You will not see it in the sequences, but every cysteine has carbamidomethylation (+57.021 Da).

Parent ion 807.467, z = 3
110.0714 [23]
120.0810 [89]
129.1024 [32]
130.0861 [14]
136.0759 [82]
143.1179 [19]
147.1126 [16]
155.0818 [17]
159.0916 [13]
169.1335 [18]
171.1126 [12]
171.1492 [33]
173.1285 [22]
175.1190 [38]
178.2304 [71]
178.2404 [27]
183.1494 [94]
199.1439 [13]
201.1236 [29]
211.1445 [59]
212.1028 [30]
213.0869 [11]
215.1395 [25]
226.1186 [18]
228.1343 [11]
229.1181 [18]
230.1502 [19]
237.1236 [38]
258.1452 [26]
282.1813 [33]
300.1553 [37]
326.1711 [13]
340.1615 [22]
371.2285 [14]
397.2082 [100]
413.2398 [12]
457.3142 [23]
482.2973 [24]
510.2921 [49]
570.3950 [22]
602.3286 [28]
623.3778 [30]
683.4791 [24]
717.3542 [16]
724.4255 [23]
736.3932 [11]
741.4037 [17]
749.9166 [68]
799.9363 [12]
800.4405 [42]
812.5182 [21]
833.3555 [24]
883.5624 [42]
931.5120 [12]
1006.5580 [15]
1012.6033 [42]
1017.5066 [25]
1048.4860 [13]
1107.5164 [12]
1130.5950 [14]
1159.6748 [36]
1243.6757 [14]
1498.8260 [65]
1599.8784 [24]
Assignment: VVPLADIITPNQFEAELLSGR[Label:13C(6)]K[Label:2H(4)], 99%
Mods: a heavy SILAC label on R21 and a SILAC label on K22
Bond coverage: 11 of 21
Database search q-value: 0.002
Source protein: Pyridoxal kinase (PDXK, O00764)
Location: 140-161
Organism: Homo sapiens
Order not fixed by the main ion series: P3-L4, A5-I8, P10-Q12, S19-K22
Peak identities:
457.3142: y4
570.3950: y5 +L
683.4791: y6 +L
812.5182: y7 +E
883.5624: y8 +A
1012.6033: y9 +E
1159.6748: y10 +F
1498.8260: y13 +PNQ
749.9166: y13++
1599.8784: y14 +T
800.4405: y14++
1006.5580: y18++
199.1439: b2 +VV
741.4037: y13-NH3++
171.1492: a2
258.1452: internal LSG
282.1813: internal PLA
300.1553: internal LAD
340.1615: internal PNQ
371.2285: internal LLSG
397.2082: internal PLAD
413.2398: internal LADI
510.2921: internal PLADI
623.3778: internal PLADII
120.0810: F immonium

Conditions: The analysed material came from Homo sapiens. Disc explants cultured 7 days in hypoxia with Arg6/Lys4 SILAC medium; pulverised, GuHCl extraction, ethanol precipitation, TCEP/iodoacetamide, Trypsin/LysC digestion; nanoLC C18 50 cm, Orbitrap Fusion Lumos positive DDA HCD. Enzyme: trypsin. Data were collected with HCD fragmentation on Orbitrap Fusion Lumos.